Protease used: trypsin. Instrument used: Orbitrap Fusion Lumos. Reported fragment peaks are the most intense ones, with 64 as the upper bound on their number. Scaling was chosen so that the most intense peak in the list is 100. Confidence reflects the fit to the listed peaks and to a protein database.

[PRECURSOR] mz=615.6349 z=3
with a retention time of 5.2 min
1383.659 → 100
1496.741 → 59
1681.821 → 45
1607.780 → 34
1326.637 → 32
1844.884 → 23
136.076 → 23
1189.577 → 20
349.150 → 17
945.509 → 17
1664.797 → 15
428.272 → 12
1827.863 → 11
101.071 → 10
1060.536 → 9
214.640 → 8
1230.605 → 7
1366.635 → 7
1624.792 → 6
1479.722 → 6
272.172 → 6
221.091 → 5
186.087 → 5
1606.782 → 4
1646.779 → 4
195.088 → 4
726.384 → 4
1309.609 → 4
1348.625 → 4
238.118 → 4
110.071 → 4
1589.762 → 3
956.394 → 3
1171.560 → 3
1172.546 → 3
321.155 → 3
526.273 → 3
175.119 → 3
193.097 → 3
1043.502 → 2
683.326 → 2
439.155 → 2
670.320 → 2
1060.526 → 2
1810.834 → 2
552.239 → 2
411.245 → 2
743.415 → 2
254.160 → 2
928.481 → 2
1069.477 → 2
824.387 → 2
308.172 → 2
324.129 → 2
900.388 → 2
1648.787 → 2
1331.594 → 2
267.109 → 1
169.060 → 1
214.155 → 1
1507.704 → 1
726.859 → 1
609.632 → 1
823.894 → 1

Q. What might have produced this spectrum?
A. YGQLGHEDTTSLDRPR (very strong, 99%)

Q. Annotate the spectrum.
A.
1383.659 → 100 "y12"
1496.741 → 59 "y13"
1681.821 → 45 "y15"
1607.780 → 34 "y14-NH3"
1326.637 → 32 "y11"
1844.884 → 23 "precursor"
136.076 → 23 "immonium Y"
1189.577 → 20 "y10"
349.150 → 17 "b3"
945.509 → 17 "y8"
1664.797 → 15 "y15-NH3"
428.272 → 12 "y3"
1827.863 → 11 "?"
101.071 → 10 "immonium Q"
1060.536 → 9 "y9"
214.640 → 8 "y3 2+"
1230.605 → 7 "?"
1366.635 → 7 "y12-NH3"
1624.792 → 6 "y14"
1479.722 → 6 "y13-NH3"
272.172 → 6 "y2"
221.091 → 5 "b2"
186.087 → 5 "int GQ"
1606.782 → 4 "y14-H2O"
1646.779 → 4 "?"
195.088 → 4 "int GH"
726.384 → 4 "y6-NH3"
1309.609 → 4 "y11-NH3"
1348.625 → 4 "?"
238.118 → 4 "?"
110.071 → 4 "immonium H"
1589.762 → 3 "?"
956.394 → 3 "?"
1171.560 → 3 "y10-H2O"
1172.546 → 3 "y10-NH3"
321.155 → 3 "a3"
526.273 → 3 "y4-NH3"
175.119 → 3 "y1"
193.097 → 3 "a2"
1043.502 → 2 "y9-NH3"
683.326 → 2 "y12-H2O 2+"
439.155 → 2 "int GHED"
670.320 → 2 "?"
1060.526 → 2 "?"
1810.834 → 2 "?"
552.239 → 2 "?"
411.245 → 2 "y3-NH3"
743.415 → 2 "y6"
254.160 → 2 "y2-H2O"
928.481 → 2 "y8-NH3"
1069.477 → 2 "?"
824.387 → 2 "?"
308.172 → 2 "int LGH"
324.129 → 2 "int GHE"
900.388 → 2 "b8"
1648.787 → 2 "?"
1331.594 → 2 "?"
267.109 → 1 "int HE"
169.060 → 1 "?"
214.155 → 1 "?"
1507.704 → 1 "?"
726.859 → 1 "?"
609.632 → 1 "precursor-H2O 3+"
823.894 → 1 "?"

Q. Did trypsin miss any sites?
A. No missed sites.

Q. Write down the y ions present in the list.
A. y1, y2, y3, y6, y8, y9, y10, y11, y12, y13, y14 and y15.

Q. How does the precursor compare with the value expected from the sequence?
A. Taking 615.6344 as the calculated m/z, the error equals +0.9 ppm.